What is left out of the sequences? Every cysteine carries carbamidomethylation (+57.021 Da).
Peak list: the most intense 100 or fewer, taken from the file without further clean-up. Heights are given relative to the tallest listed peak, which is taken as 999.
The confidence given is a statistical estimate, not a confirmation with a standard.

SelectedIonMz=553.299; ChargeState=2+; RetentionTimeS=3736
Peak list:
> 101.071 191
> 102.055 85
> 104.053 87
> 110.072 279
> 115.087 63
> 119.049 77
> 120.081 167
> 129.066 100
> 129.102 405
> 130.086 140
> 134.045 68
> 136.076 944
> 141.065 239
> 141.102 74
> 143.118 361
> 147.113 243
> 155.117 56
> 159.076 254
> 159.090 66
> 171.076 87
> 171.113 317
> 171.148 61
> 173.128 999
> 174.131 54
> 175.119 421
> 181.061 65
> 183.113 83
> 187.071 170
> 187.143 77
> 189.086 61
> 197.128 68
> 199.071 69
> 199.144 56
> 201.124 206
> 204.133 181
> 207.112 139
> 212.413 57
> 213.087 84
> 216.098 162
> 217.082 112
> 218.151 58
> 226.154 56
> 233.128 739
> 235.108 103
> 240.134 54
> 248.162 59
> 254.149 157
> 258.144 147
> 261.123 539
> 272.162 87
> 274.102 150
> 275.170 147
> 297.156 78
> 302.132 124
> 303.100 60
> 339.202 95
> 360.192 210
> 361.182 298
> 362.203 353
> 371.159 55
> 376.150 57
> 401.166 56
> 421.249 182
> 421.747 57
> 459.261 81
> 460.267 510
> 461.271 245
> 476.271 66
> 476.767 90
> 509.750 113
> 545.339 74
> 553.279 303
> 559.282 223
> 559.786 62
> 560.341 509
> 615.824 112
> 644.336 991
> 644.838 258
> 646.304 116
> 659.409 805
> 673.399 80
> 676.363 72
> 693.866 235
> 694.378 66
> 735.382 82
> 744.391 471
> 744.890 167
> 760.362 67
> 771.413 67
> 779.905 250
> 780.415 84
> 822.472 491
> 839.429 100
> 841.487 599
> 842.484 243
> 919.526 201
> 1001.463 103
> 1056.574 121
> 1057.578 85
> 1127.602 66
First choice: ADPYVVVSAGK [0.99]
Matched intensity: 34%; Backbone bonds with an ion: 8 of 10; Order taken from the database: A1-D2
Fragment annotation:
mz,ion
129.102,y1-18
130.086,y1-17
136.076,imm. Y
147.113,y1
159.076,a2
187.071,b2
204.133,y2
216.098,int SAG
258.144,y3-17
272.162,y6-17(2+)
275.170,y3
360.192,int PYV
362.203,y4
376.150,int DPY
459.261,int PYVV
460.267,y9(2+)
560.341,y6
659.409,y7
744.391,b7
822.472,y8
919.526,y9

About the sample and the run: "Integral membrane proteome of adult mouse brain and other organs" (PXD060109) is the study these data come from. Source organism: Mus musculus. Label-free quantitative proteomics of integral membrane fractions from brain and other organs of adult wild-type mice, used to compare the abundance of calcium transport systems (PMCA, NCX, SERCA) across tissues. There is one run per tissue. Sample conditions: genotype: wild type; material: bladder; extract: integral membrane fraction (carbonate-extracted); time: adult. Digested with trypsin.